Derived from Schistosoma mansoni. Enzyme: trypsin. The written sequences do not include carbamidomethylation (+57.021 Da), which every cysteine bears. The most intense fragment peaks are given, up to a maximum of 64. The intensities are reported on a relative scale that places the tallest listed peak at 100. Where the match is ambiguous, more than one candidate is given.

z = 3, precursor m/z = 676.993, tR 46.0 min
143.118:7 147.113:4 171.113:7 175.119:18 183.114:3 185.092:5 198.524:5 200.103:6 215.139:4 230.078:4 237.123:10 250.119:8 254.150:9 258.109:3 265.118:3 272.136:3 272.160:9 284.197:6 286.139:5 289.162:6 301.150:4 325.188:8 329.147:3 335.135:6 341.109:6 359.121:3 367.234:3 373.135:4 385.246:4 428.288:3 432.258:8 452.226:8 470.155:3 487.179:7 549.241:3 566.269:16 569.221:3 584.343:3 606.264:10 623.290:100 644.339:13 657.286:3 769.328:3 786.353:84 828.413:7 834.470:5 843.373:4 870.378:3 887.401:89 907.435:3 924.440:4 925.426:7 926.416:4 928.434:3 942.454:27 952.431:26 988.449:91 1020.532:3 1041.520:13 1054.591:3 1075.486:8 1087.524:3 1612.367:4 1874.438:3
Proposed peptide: IGLTAQEDNVTTYGNYNR
Estimated probability: 0.99
Lower-ranked matches: nothing close
Mods: none | Elemental formula: C86H133N25O32 | Calculated monoisotopic mass: 2027.9548 Da | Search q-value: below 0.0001 | From protein: Paramyosin (A0A3Q0KEE5) | Protein's organism: Schistosoma mansoni | Observed mass: 2027.957 Da | Residues whose order the peaks leave open: I1-G2, A5-Q6, E7-D8
Fragment ions: 623.290 [y(5)+], 988.449 [y(8)+], 887.401 [y(7)+], 786.353 [y(6)+], 942.454 [b(9)+], 175.119 [y(1)+], 566.269 [y(4)+], 1041.520 [b(10)+], 606.264 [y(5)-NH3+], 237.123 [internal TY-CO], 272.160 [internal GLT], 254.150 [internal GLT-H2O], 452.226 [y(3)+], 828.413 [b(8)+], 487.179 [internal QEDN], 143.118 [a(2)+], 171.113 [b(2)+], 925.426 [b(9)-NH3+], 289.162 [y(2)+], 284.197 [b(3)+], 335.135 [internal YGN], 200.103 [internal AQ], 341.109 [internal EDN-H2O], 385.246 [b(4)+], 924.440 [b(9)-H2O+], 230.078 [internal DN], 301.150 [internal TAQ], 215.139 [internal LT], 373.135 [internal QED], 584.343 [b(6)+], 272.136 [y(2)-NH3+], 549.241 [y(4)-NH3+], 359.121 [internal EDN], 258.109 [internal QE], 265.118 [internal TY], 1087.524 [y(9)+], 870.378 [y(7)-NH3+], 367.234 [b(4)-H2O+], 329.147 [internal AQE], 769.328 [y(6)-NH3+]